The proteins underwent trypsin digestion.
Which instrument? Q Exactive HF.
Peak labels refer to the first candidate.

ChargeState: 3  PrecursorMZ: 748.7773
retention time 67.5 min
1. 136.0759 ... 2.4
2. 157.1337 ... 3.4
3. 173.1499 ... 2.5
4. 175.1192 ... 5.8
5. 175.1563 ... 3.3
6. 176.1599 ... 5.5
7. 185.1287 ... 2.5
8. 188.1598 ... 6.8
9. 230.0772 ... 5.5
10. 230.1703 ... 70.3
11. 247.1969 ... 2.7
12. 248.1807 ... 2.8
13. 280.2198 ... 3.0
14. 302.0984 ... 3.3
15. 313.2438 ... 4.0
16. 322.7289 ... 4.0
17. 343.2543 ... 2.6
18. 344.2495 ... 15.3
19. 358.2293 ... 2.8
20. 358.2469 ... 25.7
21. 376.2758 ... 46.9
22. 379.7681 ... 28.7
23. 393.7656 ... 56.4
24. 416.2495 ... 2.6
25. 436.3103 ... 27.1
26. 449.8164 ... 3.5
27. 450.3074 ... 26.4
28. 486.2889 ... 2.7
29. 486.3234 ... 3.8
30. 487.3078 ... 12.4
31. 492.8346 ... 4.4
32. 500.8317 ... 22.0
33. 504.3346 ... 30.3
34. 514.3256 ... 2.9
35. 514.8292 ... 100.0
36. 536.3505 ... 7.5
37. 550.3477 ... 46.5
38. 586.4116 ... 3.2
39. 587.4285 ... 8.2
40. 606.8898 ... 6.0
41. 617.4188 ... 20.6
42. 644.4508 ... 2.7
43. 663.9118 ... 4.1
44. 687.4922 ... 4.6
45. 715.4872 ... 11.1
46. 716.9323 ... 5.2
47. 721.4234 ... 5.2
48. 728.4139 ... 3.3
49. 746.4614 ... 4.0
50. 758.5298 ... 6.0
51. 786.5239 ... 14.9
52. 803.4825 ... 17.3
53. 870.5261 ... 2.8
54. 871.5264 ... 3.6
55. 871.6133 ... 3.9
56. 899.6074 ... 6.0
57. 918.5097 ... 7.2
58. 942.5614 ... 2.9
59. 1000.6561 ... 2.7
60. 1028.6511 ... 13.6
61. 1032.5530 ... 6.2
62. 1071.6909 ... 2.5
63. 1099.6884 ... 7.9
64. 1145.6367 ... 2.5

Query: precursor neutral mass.
The neutral mass is 2243.310 Da, from (m/z − 1.00728) × 3.

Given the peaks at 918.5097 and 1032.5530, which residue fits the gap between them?
Measured gap 114.0433 versus residue mass 114.0429: a match to asparagine (N).

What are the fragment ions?
AI-CO internal = 157.1337 | AI internal = 185.1287 | ND internal = 230.0772 | whole tag = 230.1703 | DGE internal = 302.0984 | b2^2 = 322.7289 | b3^2 = 358.2469 | y1 = 376.2758 | b4^2 = 393.7656 | b5^2 = 450.3074 | y2-H2O = 486.3234 | y2-NH3 = 487.3078 | y2 = 504.3346 | b6^2 = 514.8292 | b7^2 = 550.3477 | b1 = 587.4285 | b8^2 = 606.8898 | y3 = 617.4188 | b2 = 644.4508 | b9^2 = 663.9118 | a3 = 687.4922 | b3 = 715.4872 | b10^2 = 721.4234 | y4 = 746.4614 | a4 = 758.5298 | b4 = 786.5239 | y5 = 803.4825 | a5 = 871.6133 | b5 = 899.6074 | y6 = 918.5097 | a6 = 1000.6561 | b6 = 1028.6511 | y7 = 1032.5530 | a7 = 1071.6909 | b7 = 1099.6884 | y8 = 1145.6367

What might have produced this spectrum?
#1 [TMT6plex]-K[TMT6plex]GAAIEALNDGELQK[TMT6plex] - secure

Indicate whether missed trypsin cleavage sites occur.
1; cleavage was missed after K1.

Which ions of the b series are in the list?
b1, b2, b3, b4, b5, b6, b7, b8, b9 and b10.